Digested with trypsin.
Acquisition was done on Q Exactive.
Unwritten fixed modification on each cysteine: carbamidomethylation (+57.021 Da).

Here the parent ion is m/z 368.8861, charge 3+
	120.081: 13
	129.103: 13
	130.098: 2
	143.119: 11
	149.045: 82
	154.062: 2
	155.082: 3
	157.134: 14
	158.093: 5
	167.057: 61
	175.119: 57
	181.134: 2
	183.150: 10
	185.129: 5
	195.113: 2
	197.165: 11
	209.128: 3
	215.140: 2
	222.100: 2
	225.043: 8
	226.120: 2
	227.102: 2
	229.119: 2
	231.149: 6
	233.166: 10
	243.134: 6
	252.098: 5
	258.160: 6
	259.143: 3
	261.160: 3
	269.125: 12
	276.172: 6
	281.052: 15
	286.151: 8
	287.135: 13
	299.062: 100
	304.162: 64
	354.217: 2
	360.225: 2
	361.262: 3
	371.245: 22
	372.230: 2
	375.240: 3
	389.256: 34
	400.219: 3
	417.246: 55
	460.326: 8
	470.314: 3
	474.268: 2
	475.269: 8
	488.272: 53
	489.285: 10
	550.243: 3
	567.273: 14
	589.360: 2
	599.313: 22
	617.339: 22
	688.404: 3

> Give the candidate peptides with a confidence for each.
KFIVEAIER - 99%

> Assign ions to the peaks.
175.119: y1 | 304.162: y2 | 417.246: y3 | 209.128: y3(2+) | 276.172: b2 | 389.256: b3 | 688.404: b6 | 158.093: y1-NH3 | 286.151: y2-H2O | 287.135: y2-NH3 | 400.219: y3-NH3 | 599.313: y5-H2O | 258.160: b2-H2O | 259.143: b2-NH3 | 371.245: b3-H2O | 372.230: b3-NH3 | 470.314: b4-H2O | 361.262: a3 | 120.081: immonium F

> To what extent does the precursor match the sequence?
We calculate m/z 368.8852, so the error is +2.3 ppm.